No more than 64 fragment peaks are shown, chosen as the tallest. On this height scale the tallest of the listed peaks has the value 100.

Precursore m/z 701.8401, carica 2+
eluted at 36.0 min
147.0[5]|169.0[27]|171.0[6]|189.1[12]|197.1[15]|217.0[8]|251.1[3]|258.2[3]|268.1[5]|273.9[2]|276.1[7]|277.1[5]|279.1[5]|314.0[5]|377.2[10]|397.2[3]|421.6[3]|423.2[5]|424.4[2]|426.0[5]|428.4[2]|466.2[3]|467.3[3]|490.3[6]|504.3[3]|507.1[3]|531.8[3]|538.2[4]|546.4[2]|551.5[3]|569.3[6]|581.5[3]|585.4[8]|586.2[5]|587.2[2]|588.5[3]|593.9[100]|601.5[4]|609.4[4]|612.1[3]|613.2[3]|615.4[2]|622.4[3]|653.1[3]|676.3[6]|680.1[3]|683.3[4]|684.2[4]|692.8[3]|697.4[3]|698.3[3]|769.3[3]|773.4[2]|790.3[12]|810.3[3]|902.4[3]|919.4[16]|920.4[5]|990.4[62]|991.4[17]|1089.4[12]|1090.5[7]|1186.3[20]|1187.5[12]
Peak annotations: 147.0 -> y1+ +K, 276.1 -> y2+ +E, 377.2 -> y3+ +T, 490.3 -> y4+ +I, 676.3 -> y6+ +GE, 790.3 -> y7+ +N, 919.4 -> y8+ +E, 990.4 -> y9+ +A, 1089.4 -> y10+ +V, 1186.3 -> y11+ +P, 593.9 -> y11++, 217.0 -> b2+ +SE, 314.0 -> b3+ +P, 613.2 -> b6+ +VAE, 466.2 -> b5-H2O+, 189.1 -> a2+, 692.8 -> precursor-H2O++, 920.4 -> y8+ isotope, 991.4 -> y9+ isotope, 1090.5 -> y10+ isotope, 1187.5 -> y11+ isotope
Proposed sequence: SEPVAENGEITEK, 99%
PTMs: none; Theoretical neutral mass: 1401.6624 Da; Precursor mass error: +2.3 ppm; Explained intensity: 64%; Bonds covered: 10 of 12; Precursor neutral mass: 1401.666 Da; Stretches of unproven order: S1-E2, G8-E9

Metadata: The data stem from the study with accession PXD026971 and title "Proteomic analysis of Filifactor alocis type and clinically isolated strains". Organism: Filifactor alocis. Conditions of this sample: material: cells; medium: fastidious anaerobe agar; time: 3 days; extract: tryptic digest (PreOmics iST). Peptides were generated by digestion with trypsin. The peptide ions were fragmented by HCD; the mass spectrometer was Orbitrap Fusion. Fragment m/z values are accurate only to about 0.5.